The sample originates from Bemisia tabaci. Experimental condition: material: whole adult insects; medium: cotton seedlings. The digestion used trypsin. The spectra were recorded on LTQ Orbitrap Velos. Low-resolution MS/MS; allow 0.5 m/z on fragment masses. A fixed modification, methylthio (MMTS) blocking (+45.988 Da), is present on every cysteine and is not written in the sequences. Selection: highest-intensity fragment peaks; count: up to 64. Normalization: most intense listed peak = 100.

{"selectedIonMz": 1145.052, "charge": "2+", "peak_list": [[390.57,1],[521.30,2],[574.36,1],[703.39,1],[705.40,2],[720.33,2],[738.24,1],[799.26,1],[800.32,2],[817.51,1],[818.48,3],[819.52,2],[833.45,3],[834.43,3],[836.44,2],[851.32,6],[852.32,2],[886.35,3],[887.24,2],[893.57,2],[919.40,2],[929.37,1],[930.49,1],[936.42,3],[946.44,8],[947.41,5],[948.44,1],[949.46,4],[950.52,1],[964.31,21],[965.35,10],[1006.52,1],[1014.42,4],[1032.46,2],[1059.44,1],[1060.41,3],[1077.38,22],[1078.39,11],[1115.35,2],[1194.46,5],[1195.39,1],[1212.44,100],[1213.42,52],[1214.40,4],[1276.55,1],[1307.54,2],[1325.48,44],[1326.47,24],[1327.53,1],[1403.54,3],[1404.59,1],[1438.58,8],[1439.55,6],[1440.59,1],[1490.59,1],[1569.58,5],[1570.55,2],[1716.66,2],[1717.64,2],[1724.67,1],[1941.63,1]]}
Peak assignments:
799.26  y7
851.32  b7
852.32  b7 M+1
886.35  y8
887.24  y8 M+1
936.42  a8
946.44  b8-H2O
964.31  b8
965.35  b8 M+1
1014.42  y10
1059.44  b9-H2O
1060.41  b9-NH3
1077.38  b9
1078.39  b9 M+1
1194.46  y12-H2O
1212.44  y12
1213.42  y12 M+1
1307.54  y13-H2O
1325.48  y13
1326.47  y13 M+1
1403.54  b13
1404.59  b13 M+1
1438.58  y14
1439.55  y14 M+1
1490.59  b14
1569.58  y15
1570.55  y15 M+1
1716.66  y16
1717.64  y16 M+1
1724.67  b16
First choice: LAMQEFMILPTGASSFSEAMK
Assignment confidence: very strong
Alternative assignments: none found
Mods: none; Formula: C101H161N23O31S3; Share of listed intensity explained: 86%; Source protein: Enolase (BEMITA_LOCUS13484, A0A7S5HG60); Neutral mass: 2288.089 Da